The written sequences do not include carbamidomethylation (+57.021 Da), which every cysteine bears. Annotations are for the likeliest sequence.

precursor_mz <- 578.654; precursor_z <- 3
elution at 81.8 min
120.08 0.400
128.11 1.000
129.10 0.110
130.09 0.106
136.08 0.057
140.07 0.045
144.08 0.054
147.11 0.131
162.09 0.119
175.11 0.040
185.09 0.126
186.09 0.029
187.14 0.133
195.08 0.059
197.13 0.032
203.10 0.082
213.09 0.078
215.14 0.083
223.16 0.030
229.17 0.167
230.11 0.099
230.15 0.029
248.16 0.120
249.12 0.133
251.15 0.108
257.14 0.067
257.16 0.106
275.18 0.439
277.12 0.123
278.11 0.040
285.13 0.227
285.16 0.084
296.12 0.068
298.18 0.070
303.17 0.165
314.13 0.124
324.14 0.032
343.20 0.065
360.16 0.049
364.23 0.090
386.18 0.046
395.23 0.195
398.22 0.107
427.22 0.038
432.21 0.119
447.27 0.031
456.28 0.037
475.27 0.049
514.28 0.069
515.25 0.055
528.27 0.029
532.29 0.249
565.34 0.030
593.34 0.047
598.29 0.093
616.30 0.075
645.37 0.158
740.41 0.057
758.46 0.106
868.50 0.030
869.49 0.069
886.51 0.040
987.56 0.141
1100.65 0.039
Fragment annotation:
mz,ion
147.11,y1 +K
248.16,y2 +T
395.23,y3 +F
532.29,y4 +H
645.37,y5 +L
758.46,y6 +I
886.51,y7 +Q
987.56,y8 +T
1100.65,y9 +L
303.17,b2 +[Acetyl]-LF
432.21,b3 +E
129.10,y1-18
130.09,y1-17
230.15,y2-18
514.28,y4-18
868.50,y7-18
869.49,y7-17
285.16,b2-18
515.25,b4-18
616.30,b5-18
128.11,a1
275.18,a2
175.11,TT-28 internal
185.09,TT-18 internal
187.14,TL-28 internal
197.13,TL-18 internal
203.10,TT internal
215.14,TL internal
223.16,LH-28 internal
230.11,TQ internal
249.12,FT internal
251.15,LH internal
257.14,HF-28 internal
277.12,FE internal
285.13,HF internal
343.20,LTQ internal
364.23,ILH internal
386.18,HFT internal
398.22,LHF internal
456.28,LTQI internal
120.08,imm F
Candidate: [Acetyl]-LFETTLTQILHFTK
How sure: 0.85
PTMs: acetylation on the N-terminus
Theoretical neutral mass: 1732.9400 Da
Explained intensity: 79%
Backbone bonds with an ion: 11 of 13
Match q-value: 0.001
Precursor neutral mass: 1732.940 Da

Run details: Protein digestion was performed with trypsin. Tandem mass spectra were obtained on Q Exactive.